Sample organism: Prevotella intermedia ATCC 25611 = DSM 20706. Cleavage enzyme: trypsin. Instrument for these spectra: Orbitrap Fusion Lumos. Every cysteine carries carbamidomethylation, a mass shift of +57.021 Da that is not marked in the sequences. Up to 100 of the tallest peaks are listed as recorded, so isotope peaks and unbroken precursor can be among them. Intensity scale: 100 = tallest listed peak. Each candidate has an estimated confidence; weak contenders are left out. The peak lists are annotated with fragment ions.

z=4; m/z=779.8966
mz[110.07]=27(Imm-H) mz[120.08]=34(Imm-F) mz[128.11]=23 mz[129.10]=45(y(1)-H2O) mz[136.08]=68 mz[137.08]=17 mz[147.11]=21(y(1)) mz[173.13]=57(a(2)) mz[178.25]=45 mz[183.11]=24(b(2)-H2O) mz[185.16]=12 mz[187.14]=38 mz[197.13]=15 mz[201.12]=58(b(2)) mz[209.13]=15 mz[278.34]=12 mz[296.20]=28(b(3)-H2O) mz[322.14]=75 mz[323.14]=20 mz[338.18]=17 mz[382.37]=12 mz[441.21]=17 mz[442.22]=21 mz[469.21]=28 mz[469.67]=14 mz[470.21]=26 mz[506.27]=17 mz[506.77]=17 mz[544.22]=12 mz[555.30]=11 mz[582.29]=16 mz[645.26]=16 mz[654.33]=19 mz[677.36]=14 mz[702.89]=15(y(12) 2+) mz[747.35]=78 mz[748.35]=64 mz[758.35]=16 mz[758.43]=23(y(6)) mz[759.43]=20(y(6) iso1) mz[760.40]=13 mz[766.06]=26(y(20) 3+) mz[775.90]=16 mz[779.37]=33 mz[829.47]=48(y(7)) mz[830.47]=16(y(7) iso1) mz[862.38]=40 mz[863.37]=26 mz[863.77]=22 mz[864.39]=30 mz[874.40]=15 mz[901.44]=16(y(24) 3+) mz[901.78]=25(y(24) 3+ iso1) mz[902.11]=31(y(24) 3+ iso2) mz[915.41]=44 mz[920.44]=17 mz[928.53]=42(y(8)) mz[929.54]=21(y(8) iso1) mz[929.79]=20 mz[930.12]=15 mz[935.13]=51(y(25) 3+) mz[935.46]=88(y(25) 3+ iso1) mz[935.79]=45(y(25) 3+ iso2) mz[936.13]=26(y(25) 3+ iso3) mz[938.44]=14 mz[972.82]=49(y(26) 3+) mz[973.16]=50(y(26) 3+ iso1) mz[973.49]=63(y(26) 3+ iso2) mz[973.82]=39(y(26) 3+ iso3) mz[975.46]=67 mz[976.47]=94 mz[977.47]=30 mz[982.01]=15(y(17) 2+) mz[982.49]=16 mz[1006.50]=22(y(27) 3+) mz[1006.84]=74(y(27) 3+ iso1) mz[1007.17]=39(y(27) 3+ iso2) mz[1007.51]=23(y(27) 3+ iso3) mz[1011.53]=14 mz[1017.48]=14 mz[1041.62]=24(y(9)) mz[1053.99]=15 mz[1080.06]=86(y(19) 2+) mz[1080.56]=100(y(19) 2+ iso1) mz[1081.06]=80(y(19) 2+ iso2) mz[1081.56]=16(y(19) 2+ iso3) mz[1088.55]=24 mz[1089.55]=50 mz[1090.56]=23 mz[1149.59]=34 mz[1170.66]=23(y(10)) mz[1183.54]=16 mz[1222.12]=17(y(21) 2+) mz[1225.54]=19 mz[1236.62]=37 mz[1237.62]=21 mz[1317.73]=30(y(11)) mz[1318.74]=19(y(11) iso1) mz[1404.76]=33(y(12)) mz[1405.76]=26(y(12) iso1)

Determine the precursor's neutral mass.
3115.557 Da, which is the difference m/z − 1.00728 multiplied by 4.

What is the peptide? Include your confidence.
VTLTDGSFHPVDSDQLSFELVAHQAFKK
Confidence: 0.99
Likely also present: TGYFILDPDSTAEK, 2+, precursor 778.88. Ions: b(3) 322.14, b(4) 469.21, b(5) 582.29, y(7) 747.35, y(8) 862.38, y(9) 975.46, y(10) 1088.55